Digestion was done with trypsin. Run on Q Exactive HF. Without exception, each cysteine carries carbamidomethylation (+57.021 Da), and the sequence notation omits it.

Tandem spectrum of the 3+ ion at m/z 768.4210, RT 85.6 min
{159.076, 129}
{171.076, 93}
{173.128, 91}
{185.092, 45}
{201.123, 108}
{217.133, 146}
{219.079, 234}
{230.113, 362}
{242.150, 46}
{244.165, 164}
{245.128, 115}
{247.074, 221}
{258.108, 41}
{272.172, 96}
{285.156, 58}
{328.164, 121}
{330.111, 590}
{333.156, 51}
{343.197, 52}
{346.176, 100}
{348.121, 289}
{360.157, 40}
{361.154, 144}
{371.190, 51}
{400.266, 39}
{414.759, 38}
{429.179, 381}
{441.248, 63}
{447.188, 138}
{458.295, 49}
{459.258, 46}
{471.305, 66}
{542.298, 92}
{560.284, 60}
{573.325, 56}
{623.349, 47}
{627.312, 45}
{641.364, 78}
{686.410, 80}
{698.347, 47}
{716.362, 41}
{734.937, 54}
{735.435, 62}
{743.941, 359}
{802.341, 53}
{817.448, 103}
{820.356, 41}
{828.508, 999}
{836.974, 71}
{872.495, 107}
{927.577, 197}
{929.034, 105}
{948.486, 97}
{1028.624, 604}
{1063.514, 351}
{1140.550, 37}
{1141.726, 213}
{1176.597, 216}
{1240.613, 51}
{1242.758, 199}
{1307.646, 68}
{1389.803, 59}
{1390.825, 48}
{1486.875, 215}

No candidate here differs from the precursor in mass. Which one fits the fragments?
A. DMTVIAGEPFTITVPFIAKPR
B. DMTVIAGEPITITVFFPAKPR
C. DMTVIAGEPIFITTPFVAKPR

Answer A: DMTVIAGEPFTITVPFIAKPR.

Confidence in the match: 99%
Annotation:
- internal TV-CO, 173.128
- internal TV, 201.123
- internal PF-CO, 217.133
- a2, 219.079
- internal IAG, 242.150
- internal PF, 245.128
- b2, 247.074
- internal AGE, 258.108
- y2, 272.172
- internal PFT-H2O, 328.164
- b3-H2O, 330.111
- internal PFT, 346.176
- b3, 348.121
- internal IAGE, 371.190
- y3, 400.266
- y7++, 414.759
- b4-H2O, 429.179
- b4, 447.188
- internal PFTI, 459.258
- y4, 471.305
- y12-H2O++, 686.410
- y13-H2O++, 734.937
- y13-NH3++, 735.435
- y13++, 743.941
- y7, 828.508
- y15++, 836.974
- y16++, 872.495
- y8, 927.577
- y17++, 929.034
- y9, 1028.624
- y11, 1242.758
- y13, 1486.875